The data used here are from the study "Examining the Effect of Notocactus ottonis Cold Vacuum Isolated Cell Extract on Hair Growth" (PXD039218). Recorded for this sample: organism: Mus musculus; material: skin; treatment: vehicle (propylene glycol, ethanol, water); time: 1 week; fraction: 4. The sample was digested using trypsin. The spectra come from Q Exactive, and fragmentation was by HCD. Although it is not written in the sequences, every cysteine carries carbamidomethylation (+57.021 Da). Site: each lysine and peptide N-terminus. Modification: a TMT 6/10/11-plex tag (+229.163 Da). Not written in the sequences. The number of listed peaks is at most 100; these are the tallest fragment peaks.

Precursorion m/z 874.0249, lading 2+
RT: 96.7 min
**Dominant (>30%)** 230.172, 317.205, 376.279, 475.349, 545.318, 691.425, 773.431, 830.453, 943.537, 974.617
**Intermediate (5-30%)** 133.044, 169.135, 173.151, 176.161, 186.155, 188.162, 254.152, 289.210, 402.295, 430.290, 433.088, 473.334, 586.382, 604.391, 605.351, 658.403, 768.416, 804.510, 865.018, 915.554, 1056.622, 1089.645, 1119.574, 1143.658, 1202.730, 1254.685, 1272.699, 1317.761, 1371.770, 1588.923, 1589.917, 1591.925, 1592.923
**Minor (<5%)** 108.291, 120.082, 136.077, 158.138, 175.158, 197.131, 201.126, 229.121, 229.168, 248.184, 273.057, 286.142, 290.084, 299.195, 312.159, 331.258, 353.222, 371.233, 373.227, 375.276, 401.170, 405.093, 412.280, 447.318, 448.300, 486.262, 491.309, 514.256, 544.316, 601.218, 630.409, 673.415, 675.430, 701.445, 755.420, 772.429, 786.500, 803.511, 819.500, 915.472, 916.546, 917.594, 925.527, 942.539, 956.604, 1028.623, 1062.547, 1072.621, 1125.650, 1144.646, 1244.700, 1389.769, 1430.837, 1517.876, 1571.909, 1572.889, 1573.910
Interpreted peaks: 201.126: IS internal, 229.121: LD internal, 230.172: tag ion, 286.142: LDG internal, 289.210: a1, 317.205: b1, 371.233: GIIS internal, 376.279: y1, 401.170: DLDG internal, 402.295: a2, 412.280: b2-H2O, 430.290: b2, 475.349: y2, 545.318: b3, 586.382: y3-H2O, 604.391: y3, 630.409: a4, 658.403: b4, 673.415: y4-H2O, 691.425: y4, 755.420: b5-H2O, 773.431: b5, 786.500: y5-H2O, 804.510: y5, 830.453: b6, 865.018: precursor-H2O(2+), 917.594: y6, 925.527: b7-H2O, 943.537: b7, 956.604: y7-H2O, 974.617: y7, 1028.623: a8, 1056.622: b8, 1072.621: y8-NH3, 1089.645: y8, 1125.650: b9-H2O, 1143.658: b9, 1202.730: y9, 1244.700: a10, 1254.685: b10-H2O, 1272.699: b10, 1317.761: y10, 1371.770: b11, 1430.837: y11
Sequence: SLDLDGIISEVK [99%]
Molecular formula: C72[13C]8H137N15[15N]2O25 | Matched intensity: 76% | Cleavages seen: 11 of 11 | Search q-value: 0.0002 | Observed mass: 1746.035 Da